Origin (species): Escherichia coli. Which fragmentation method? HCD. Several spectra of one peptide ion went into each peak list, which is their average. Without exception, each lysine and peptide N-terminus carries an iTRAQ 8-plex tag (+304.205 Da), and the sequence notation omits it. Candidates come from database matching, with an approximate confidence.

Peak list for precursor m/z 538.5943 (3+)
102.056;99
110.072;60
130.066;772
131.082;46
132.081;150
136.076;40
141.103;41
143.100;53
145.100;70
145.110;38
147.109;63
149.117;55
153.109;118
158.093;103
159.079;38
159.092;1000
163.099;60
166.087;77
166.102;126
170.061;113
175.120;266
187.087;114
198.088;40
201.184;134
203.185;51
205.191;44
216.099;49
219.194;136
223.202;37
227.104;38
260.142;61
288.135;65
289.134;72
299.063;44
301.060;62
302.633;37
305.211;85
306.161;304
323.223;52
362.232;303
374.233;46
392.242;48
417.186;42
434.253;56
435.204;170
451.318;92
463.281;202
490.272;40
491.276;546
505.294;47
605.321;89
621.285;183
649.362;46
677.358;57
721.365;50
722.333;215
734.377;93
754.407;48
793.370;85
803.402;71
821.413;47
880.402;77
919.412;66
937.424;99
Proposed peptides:
  GEWGSATWEMR (99%)
Molecular formula: C64[13C]7H104N19[15N]O21S
Share of listed intensity explained: 59%
Marked peaks: E immonium = 102.06; int(SA-CO) = 131.08; y(1)-NH3 = 158.09; int(SA) = 159.08; W immonium = 159.09; y(1) = 175.12; int(GSA-H2O) = 198.09; int(GSA) = 216.10; int(TW-CO) = 260.14; int(TW) = 288.14; y(2)-NH3 = 289.13; y(4)-NH3(2+) = 302.63; intact tag = 305.21; y(2) = 306.16; b(1) = 362.23; y(3) = 435.20; a(2) = 463.28; b(2) = 491.28; y(4) = 621.29; a(3) = 649.36; b(3) = 677.36; y(5) = 722.33; b(4) = 734.38; y(6) = 793.37; b(5)-H2O = 803.40; b(5) = 821.41; y(7) = 880.40; y(8)-H2O = 919.41; y(8) = 937.42